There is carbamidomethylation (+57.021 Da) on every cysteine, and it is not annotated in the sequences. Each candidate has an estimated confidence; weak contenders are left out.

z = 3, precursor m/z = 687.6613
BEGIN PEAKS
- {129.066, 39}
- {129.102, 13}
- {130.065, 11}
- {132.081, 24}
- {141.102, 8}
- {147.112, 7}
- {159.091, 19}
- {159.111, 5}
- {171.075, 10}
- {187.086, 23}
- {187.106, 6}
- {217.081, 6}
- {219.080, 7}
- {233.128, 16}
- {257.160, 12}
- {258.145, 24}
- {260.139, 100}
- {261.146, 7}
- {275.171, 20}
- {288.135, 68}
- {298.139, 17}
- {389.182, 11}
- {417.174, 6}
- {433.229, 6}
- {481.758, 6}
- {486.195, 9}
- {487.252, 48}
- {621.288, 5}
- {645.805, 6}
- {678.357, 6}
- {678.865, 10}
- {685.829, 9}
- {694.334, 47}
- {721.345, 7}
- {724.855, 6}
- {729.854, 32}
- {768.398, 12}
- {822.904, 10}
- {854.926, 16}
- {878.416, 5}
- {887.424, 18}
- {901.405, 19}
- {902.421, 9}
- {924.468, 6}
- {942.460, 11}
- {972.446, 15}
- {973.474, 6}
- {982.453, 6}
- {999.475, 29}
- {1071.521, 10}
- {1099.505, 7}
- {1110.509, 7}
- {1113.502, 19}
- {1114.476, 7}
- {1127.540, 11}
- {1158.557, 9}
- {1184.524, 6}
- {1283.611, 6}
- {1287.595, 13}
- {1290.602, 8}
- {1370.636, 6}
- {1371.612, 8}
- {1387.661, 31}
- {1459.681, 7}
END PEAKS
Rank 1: TWESVAPYQGPSRDPDQK
Confidence: near certain
Chemical formula: C90H133N25O31
Precursor mass error: +1.0 ppm
Explained intensity: 65%
Cleavages seen: 12 of 17
Protein's organism: Homo sapiens
Measured neutral mass: 2059.962 Da
Specificity: one end was not made by the enzyme
Order taken from the database: T1-W2, S4-V5, P11-R13, P15-D16
Matched peaks:
129.102  y1-H2O
147.112  y1
159.091  imm(W)
159.111  internal-SV-CO
187.086  y3-NH3²⁺
187.106  internal-SV
217.081  internal-ES
257.160  y2-H2O
258.145  y2-NH3
260.139  a2
275.171  y2
288.135  b2
389.182  a3
417.174  b3
486.195  b4-H2O
487.252  y4
645.805  y11²⁺
685.829  y12-NH3²⁺
694.334  y12²⁺
721.345  b13-H2O²⁺
729.854  y13²⁺
822.904  y15²⁺
878.416  y16-H2O²⁺
887.424  y16²⁺
924.468  y8-H2O
942.460  y8
982.453  y9-NH3
999.475  y9
1110.509  y10-NH3
1127.540  y10
1290.602  y11
1370.636  y12-NH3
1387.661  y12
1459.681  b13

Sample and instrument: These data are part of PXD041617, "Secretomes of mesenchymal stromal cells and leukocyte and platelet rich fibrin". The sample was taken from Homo sapiens. Recorded for this sample: material: L-PRF conditioned medium; extract: conditioned medium, 3 kDa ultrafiltration. enzyme=trypsin. Data were collected with HCD fragmentation on LTQ Orbitrap Elite.